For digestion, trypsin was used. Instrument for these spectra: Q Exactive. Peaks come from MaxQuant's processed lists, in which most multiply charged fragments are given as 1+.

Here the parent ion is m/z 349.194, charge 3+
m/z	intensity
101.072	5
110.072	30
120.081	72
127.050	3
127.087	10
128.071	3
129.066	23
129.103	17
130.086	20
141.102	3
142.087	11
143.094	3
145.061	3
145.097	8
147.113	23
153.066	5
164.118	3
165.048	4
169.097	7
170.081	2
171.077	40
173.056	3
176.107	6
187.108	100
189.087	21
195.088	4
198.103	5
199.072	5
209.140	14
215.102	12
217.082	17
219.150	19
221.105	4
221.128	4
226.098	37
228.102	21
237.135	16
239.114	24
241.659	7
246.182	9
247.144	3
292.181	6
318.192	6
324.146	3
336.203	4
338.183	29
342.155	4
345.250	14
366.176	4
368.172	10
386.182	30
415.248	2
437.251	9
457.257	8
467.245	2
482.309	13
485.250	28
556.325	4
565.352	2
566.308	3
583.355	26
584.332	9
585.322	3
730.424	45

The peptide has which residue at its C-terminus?
Lysine, i.e. K.

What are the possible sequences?
TDVFTHVVK, 99%

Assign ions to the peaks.
110.07: H immonium
120.08: F immonium
129.10: y1-H2O
130.09: y1-NH3
147.11: y1
189.09: a2
199.07: b2-H2O
217.08: b2
241.66: y4++
246.18: y2
292.18: y5++
336.20: int. HVV
338.18: int. THV
345.25: y3
368.17: int. FTH-H2O
386.18: int. FTH
415.25: y7++
437.25: int. THVV
482.31: y4
485.25: int. VFTH
565.35: y5-H2O
583.36: y5
730.42: y6

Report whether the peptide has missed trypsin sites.
No missed sites.

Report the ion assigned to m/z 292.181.
m/z 292.181 represents y5++, namely the last 5 residues (THVVK), charge 2+.